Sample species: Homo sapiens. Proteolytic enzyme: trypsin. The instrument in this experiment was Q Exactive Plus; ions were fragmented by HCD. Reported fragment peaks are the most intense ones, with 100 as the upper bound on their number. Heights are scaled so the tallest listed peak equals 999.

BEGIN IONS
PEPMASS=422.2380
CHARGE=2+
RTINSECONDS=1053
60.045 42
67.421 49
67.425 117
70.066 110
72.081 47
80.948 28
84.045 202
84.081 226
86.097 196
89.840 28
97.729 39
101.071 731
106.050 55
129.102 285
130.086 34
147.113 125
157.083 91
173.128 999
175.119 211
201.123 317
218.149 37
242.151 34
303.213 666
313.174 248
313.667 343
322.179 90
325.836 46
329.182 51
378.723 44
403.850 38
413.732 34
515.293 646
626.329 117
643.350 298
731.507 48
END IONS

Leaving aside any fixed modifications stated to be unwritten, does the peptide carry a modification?
The answer is no.

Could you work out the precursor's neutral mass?
M = (m/z − 1.00728) × 2 = 842.461 Da.

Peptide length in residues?
7 amino acid residues.

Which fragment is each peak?
mz,ion
175.119,y1 +R
303.213,y2 +K
515.293,y4 +PD
643.350,y5 +Q
322.179,y5 2+
378.723,y6 2+ +L
201.123,b2 +SL
329.182,b3 +Q
626.329,y5-NH3
313.174,y5-H2O 2+
313.667,y5-NH3 2+
60.045,a1
173.128,a2
242.151,internal LQ
70.066,imm P
84.045,imm Q-NH3
84.081,imm K-NH3
86.097,imm L/I
101.071,imm Q

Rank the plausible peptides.
SLQPDKR (very high)

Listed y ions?
y1, y2, y4, y5 and y6.